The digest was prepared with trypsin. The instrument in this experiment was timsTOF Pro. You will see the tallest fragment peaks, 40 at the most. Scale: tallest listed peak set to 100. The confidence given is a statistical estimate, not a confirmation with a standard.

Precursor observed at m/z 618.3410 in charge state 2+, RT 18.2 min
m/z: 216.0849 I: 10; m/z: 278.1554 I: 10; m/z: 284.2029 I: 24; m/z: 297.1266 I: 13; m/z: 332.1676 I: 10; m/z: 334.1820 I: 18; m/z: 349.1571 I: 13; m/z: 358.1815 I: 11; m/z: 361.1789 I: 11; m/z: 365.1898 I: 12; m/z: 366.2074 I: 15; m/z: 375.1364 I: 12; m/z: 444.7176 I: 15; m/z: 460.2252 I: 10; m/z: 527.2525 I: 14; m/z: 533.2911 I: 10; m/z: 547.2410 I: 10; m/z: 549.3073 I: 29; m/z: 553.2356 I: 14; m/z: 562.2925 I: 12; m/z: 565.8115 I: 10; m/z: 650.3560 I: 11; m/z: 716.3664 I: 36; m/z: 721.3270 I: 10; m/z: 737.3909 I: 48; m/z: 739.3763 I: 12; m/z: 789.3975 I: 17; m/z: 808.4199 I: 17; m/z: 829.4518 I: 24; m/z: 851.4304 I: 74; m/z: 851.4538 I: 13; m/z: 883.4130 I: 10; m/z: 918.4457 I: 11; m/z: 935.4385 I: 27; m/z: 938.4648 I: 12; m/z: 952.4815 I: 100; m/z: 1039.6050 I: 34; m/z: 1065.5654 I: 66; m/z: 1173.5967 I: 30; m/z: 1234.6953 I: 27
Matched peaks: 278.16: y2 +MK, 365.19: y3 +S, 549.31: y5 +LA, 650.36: y6 +T, 737.39: y7 +S, 851.43: y8 +N, 952.48: y9 +T, 1065.57: y10 +L, 533.29: y10(2+)
Possible peptides:
  AVLTNSTLASMK	firm
Chemical formula: C52H94N14O18S; Precursor error: +6.7 ppm; Share of listed intensity explained: 42%; Source protein: Rhoptry neck protein 2 (PBANKA_1315700, A0A509APP0); Species: Plasmodium berghei; Precursor neutral mass: 1234.667 Da